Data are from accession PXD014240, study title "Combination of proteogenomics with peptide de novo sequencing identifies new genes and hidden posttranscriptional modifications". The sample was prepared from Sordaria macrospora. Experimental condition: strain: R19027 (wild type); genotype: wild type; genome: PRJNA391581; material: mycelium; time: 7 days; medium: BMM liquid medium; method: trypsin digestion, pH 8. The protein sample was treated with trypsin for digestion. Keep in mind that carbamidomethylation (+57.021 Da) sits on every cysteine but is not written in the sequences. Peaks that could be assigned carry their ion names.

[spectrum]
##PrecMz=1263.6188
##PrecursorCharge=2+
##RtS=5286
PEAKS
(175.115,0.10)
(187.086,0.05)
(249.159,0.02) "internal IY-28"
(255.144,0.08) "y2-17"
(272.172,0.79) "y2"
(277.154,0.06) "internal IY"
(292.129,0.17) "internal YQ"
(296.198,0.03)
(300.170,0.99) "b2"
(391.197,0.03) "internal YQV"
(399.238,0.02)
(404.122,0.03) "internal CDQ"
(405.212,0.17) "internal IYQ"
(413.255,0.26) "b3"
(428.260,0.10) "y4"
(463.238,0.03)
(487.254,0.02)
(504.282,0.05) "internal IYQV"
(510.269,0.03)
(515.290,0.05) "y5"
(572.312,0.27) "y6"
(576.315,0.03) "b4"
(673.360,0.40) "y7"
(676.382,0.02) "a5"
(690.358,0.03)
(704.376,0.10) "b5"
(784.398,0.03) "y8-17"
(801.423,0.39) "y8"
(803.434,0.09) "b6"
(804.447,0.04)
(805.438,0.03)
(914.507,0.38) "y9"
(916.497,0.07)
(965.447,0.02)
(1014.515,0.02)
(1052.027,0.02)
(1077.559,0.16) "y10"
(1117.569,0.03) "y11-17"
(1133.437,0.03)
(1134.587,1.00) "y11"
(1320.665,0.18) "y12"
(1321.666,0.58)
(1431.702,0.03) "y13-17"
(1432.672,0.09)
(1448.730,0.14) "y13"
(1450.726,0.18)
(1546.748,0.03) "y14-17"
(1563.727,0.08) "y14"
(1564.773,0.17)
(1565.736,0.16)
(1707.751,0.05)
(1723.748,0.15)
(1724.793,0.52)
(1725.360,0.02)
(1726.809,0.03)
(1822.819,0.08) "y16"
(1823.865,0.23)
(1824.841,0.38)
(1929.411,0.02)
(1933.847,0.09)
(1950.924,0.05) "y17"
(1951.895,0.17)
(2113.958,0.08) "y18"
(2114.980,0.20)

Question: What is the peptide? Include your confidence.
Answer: LWIYQVCDQWGYLQTGSGVPR - near certain, 99%